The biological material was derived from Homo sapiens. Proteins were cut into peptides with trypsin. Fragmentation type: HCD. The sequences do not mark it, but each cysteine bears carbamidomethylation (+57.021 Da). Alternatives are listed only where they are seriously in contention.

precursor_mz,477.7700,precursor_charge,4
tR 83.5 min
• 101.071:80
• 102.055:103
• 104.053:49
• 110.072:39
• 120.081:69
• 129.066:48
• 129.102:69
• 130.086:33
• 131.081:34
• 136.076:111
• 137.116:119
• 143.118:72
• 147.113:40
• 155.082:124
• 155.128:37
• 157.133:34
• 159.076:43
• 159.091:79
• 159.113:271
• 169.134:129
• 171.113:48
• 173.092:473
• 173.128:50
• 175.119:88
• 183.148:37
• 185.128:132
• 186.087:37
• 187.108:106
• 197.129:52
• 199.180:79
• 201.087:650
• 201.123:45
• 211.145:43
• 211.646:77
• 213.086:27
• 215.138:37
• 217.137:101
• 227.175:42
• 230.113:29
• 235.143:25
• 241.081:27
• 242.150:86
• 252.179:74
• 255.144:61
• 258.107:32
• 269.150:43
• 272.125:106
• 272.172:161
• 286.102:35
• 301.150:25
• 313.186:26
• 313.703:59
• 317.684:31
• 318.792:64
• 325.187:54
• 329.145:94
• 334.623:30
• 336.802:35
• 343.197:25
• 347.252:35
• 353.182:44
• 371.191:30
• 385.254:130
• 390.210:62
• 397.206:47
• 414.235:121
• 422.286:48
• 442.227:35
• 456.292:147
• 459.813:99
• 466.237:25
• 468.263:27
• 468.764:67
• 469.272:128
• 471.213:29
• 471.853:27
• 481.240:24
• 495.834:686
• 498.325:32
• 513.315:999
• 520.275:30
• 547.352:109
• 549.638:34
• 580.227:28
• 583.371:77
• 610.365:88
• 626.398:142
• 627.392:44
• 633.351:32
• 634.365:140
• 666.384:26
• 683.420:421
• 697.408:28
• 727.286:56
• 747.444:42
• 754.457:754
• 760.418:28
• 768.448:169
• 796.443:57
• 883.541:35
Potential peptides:
* MAPAASRLRAEAGLGALPR	0.90
Modifications: none; Mass error: -0.8 ppm; Intensity explained: 36%; Cleavages seen: 8 of 18; Protein: Peroxisomal membrane protein 2 (PXMP2, Q9NR77); Protein positions: 1-19; Protein's organism: Homo sapiens; Precursor neutral mass: 1907.051 Da; Order not fixed by the main ion series: M1-E11
Fragment ions: 513.315: y5, 754.457: y8, 683.420: y7, 272.172: y2, 456.292: y4, 626.398: y6, 385.254: y3, 272.125: internal AEA, 102.055: imm(E), 329.145: internal AEAG, 175.119: y1, 242.150: internal AGL, 468.764: b9-H2O++, 255.144: y2-NH3, 313.703: y6++, 104.053: imm(M), 258.107: internal EAG, 371.191: internal EAGL, 230.113: internal AAS